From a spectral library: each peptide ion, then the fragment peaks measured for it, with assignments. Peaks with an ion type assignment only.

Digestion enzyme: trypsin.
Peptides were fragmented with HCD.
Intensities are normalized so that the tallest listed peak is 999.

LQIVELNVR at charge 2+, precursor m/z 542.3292
175.119[90] y(1) / 185.165[88] internal-IV-CO / 201.123[517] internal-VE-CO / 213.160[24] internal-IV / 214.155[64] a(2) /
224.139[15] b(2)-H2O / 225.123[156] b(2)-NH3 / 228.133[22] internal-LN / 229.118[580] internal-VE / 242.150[601] b(2) /
274.188[19] y(2) / 342.202[15] internal-IVE / 355.235[74] b(3) / 357.175[14] internal-ELN / 371.201[21] y(3)-NH3 /
388.233[56] y(3) / 476.785[99] y(8)-H2O^2 / 484.284[18] y(4)-NH3 / 501.315[231] y(4) / 630.357[344] y(5) /
729.425[692] y(6) / 842.509[999] y(7) / 953.539[152] y(8)-NH3 / 970.572[28] y(8)
Probability: 0.99

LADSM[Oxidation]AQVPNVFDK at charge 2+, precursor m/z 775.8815
147.112[126] y(1) / 157.133[78] a(2) / 185.129[101] b(2) / 212.102[64] internal-PN / 262.141[81] y(2) /
300.153[58] b(3) / 347.136[61] internal-M[Oxidation]AQ / 409.210[209] y(3) / 573.270[92] internal-PNVFD / 719.371[999] y(6) /
818.438[242] y(7) / 946.511[81] y(8) / 1017.542[106] y(9)
Probability: 0.99

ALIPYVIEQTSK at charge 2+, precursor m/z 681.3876
147.112[29] y(1) / 157.134[365] a(2) / 183.149[25] internal-IP-CO / 185.128[684] b(2) / 211.143[26] internal-IP /
215.138[14] internal-IE-CO / 230.112[14] internal-QT / 233.128[583] internal-PY-CO / 243.135[12] internal-IE / 261.123[505] internal-PY /
263.139[20] internal-YV / 298.212[64] b(3) / 335.192[114] y(3) / 360.192[369] internal-PYV / 371.192[14] internal-IEQ /
446.226[81] y(4)-NH3 / 463.253[153] y(4) / 473.277[87] internal-IPYV / 532.785[465] y(9)^2 / 574.286[52] y(5)-H2O /
589.322[21] y(10)^2 / 592.294[317] y(5) / 602.320[93] internal-PYVIE / 687.365[22] y(6)-H2O / 705.377[528] y(6) /
730.378[77] internal-PYVIEQ / 786.443[26] y(7)-H2O / 804.446[734] y(7) / 967.510[390] y(8) / 1046.553[78] y(9)-H2O /
1064.562[999] y(9) / 1177.656[27] y(10)
Probability: 0.99

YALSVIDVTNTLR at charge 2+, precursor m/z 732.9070
157.133[16] internal-AL-CO / 159.112[27] internal-SV-CO / 173.128[17] internal-LS-CO / 175.119[87] y(1) / 183.113[11] internal-LS-H2O /
185.128[18] internal-AL / 185.164[11] internal-VI-CO / 187.108[32] internal-SV / 201.123[79] internal-LS / 207.113[294] a(2) /
213.159[10] internal-VI / 216.098[12] internal-TN / 235.108[487] b(2) / 254.150[32] internal-ALS-H2O / 272.160[31] internal-ALS /
282.181[102] internal-LSV-H2O / 288.203[12] y(2) / 300.193[37] internal-LSV / 348.191[113] b(3) / 371.231[33] internal-ALSV /
389.253[17] y(3) / 417.212[184] b(4)-H2O / 435.222[72] b(4) / 486.271[12] y(4)-NH3 / 503.292[57] y(4) /
506.298[51] a(5) / 516.283[78] b(5)-H2O / 534.292[32] b(5) / 604.342[188] y(5) / 703.409[387] y(6) /
818.436[602] y(7) / 931.519[999] y(8) / 1030.588[345] y(9) / 1099.610[15] y(10)-H2O / 1117.622[562] y(10) /
1230.705[164] y(11) / 1301.744[31] y(12)
Probability: 0.99

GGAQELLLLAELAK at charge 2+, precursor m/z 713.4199
147.113[140] y(1) / 183.076[53] internal-AE-H2O / 185.129[79] internal-LA / 186.087[477] b(3) / 199.180[74] internal-LL-CO /
200.103[308] internal-AQ / 200.139[60] y(2)-H2O / 201.087[99] internal-AE / 215.139[69] internal-EL-CO / 218.150[233] y(2) /
227.175[173] internal-LL / 230.113[31] internal-QE-CO / 240.098[59] internal-QE-H2O / 243.134[126] internal-EL / 257.124[84] internal-GAQ /
258.109[190] internal-QE / 286.151[46] a(4) / 297.119[133] b(4)-NH3 / 298.213[83] internal-LLA / 314.145[162] b(4) /
329.145[91] internal-AQE / 331.234[332] y(3) / 338.208[48] internal-ELL-H2O / 340.259[103] internal-LLL / 356.219[140] internal-ELL /
371.194[105] internal-QEL / 385.209[82] internal-AELA / 411.297[89] internal-LLLA / 425.176[88] b(5)-H2O / 426.161[127] b(5)-NH3 /
427.257[281] internal-LLAE / 442.266[80] y(4)-H2O / 443.186[190] b(5) / 460.277[310] y(4) / 469.304[75] internal-ELLL /
528.279[61] a(6) / 531.314[652] y(5) / 538.267[68] b(6)-H2O / 539.248[102] b(6)-NH3 / 556.271[125] b(6) /
611.874[169] y(11)-H2O^2 / 612.375[175] y(11)-H2O^2 13C / 644.397[747] y(6) / 651.350[58] b(7)-H2O / 669.362[165] b(7) /
757.481[999] y(7) / 870.566[949] y(8) / 983.650[672] y(9) / 1095.662[56] y(10)-NH3 / 1112.694[465] y(10) /
1223.728[78] y(11)-NH3 / 1240.751[32] y(11)
Probability: 0.99